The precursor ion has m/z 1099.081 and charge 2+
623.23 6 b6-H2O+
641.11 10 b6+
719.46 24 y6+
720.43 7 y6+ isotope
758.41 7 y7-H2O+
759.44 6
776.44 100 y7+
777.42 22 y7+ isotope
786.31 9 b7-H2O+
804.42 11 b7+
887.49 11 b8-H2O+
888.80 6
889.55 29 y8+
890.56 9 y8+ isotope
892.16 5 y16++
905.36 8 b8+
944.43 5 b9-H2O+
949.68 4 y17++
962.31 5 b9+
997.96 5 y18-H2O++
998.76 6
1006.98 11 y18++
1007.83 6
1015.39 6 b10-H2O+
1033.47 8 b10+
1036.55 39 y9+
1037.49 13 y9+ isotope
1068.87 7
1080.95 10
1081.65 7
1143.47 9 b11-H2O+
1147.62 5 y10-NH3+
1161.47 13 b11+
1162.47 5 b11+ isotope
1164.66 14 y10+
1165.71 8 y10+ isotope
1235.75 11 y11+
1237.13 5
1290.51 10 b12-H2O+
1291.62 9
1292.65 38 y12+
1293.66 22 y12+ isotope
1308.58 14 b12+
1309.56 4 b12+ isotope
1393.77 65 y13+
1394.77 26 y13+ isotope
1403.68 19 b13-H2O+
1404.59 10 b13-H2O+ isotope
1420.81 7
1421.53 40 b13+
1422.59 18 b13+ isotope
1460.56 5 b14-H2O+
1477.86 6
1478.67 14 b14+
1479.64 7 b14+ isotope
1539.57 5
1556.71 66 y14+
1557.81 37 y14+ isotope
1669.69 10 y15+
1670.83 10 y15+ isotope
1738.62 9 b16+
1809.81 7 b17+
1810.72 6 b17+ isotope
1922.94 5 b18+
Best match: LAN[Deamidated]DLLYTGAQFLGPYALQK (0.90)
Modifications: deamidation on N3 | Molecular formula: C103H157N23O30 | Share of listed intensity explained: 92% | Bonds covered: 16 of 19 | Observed mass: 2196.147 Da

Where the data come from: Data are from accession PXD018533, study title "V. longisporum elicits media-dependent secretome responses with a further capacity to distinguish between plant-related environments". The sample was taken from Verticillium longisporum. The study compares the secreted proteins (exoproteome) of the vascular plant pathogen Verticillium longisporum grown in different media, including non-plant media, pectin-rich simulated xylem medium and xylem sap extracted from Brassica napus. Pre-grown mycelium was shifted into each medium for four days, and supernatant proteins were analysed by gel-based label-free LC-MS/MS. Conditions of this sample: strain: Vl43; material: culture supernatant (exoproteome); medium: simulated xylem medium; time: 4 days in test medium after 4 days pre-culture. The digest was prepared with trypsin. Instrument: LTQ Orbitrap Velos; fragmentation: CID. MS2 resolution: low (0.5 m/z tolerance).